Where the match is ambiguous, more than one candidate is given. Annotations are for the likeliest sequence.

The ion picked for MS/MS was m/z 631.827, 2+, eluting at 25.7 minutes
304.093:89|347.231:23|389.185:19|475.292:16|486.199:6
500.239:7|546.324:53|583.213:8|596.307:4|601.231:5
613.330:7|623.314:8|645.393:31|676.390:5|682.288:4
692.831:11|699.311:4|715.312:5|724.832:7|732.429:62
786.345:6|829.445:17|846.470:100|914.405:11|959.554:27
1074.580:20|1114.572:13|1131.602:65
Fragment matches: 347.231 (y3) | 475.292 (y4) | 546.324 (y5) | 645.393 (y6) | 732.429 (y7) | 846.470 (y8) | 959.554 (y9) | 1074.580 (y10) | 1131.602 (y11) | 304.093 (b3) | 829.445 (y8-NH3) | 1114.572 (y11-NH3) | 601.231 (b6-NH3) | 699.311 (b7-H2O) | 623.314 (prec-NH3++)
Call: MGDLNSVAQISK
ID confidence: confident
Mods: none | Cleavages seen: 9 of 11 | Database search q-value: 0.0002 | Observed mass: 1261.639 Da | Stretches of unproven order: I10-K12

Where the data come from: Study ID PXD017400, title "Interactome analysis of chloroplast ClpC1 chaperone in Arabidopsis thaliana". Taxonomy: Arabidopsis thaliana. In vivo substrate trapping of the chloroplast chaperone CLPC1 in Arabidopsis thaliana. Rosette leaf extracts from plants expressing STREPII-tagged CLPC1 wild type or a Walker B trap mutant were affinity purified and analysed by gel-slice LC-MS/MS to find enriched interactors. Recorded for this sample: material: rosette leaf, StrepTactin affinity eluate. The peptides come from proteins digested with trypsin. Mass spectrometer used: Q Exactive.